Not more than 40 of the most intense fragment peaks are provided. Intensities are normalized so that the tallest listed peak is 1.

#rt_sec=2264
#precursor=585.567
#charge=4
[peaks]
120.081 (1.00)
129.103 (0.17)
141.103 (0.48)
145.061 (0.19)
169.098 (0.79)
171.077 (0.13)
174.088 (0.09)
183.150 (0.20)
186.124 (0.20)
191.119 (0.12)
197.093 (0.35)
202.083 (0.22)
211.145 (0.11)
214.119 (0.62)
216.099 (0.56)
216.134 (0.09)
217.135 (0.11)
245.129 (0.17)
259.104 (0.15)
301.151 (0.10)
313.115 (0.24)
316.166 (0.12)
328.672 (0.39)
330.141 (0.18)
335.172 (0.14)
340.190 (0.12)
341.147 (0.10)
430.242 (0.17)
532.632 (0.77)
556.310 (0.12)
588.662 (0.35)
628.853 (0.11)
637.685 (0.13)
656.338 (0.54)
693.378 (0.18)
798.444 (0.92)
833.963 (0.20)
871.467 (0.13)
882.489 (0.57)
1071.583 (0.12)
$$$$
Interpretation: VNSGAFPAPIEK(cam)SISKPEGTPR
ID confidence: very likely
Elemental formula: C103H167N29O33 | Theoretical neutral mass: 2338.2281 Da | Bonds covered: 12 of 21 | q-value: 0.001
Identified fragments:
- y4, 430.242
- y6, 656.338
- y6^2, 328.672
- y8, 871.467
- y10, 1071.583
- y11^2, 628.853
- y12^2, 693.378
- y14^2, 798.444
- y14^3, 532.632
- y15^2, 833.963
- y15^3, 556.310
- y16^2, 882.489
- y16^3, 588.662
- y17^3, 637.685
- b2, 214.119
- b3, 301.151
- b2-NH3, 197.093
- b4-NH3, 341.147
- a2, 186.124
- int. PA-CO, 141.103
- int. SG, 145.061
- int. PA, 169.098
- int. NS-CO, 174.088
- int. PI-CO, 183.150
- int. NS, 202.083
- int. PI, 211.145
- int. SGA, 216.099
- int. SK, 216.134
- int. FP-CO, 217.135
- int. FP, 245.129
- int. NSG, 259.104
- int. AFP, 316.166
- int. NSGA, 330.141
- int. PIE, 340.190
- immonium F, 120.081

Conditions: Sample origin: Homo sapiens. Digestion of the proteins employed trypsin. The spectra come from Q Exactive, and fragmentation was by HCD.